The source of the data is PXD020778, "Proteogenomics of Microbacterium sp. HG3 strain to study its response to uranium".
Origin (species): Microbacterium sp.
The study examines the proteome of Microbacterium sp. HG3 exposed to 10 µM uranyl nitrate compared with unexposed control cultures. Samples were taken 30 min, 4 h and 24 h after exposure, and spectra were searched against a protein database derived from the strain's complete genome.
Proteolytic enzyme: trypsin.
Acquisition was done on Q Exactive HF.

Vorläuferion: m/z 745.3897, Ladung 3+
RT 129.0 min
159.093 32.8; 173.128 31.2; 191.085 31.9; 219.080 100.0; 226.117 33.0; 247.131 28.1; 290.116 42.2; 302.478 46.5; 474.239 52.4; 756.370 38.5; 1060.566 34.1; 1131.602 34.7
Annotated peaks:
  1060.566 y9
  1131.602 y10 +A
  219.080 b2 +M(ox)A
  290.116 b3 +A
  474.239 b5 +LA
  756.370 b8 +PQG
  226.117 b3-64
  191.085 a2
  159.093 immonium W
Matches:
  M(ox)AALAPQGFSLATDVAEWLVK: good, 90%
PTMs: oxidation on M1; Formula: C102H160N24O30S; Monoisotopic mass: 2233.1453 Da; Bond coverage: 6 of 20; Order taken from the database: M1-A2, L4-A5, P6-G8, F9-L11, T13-K21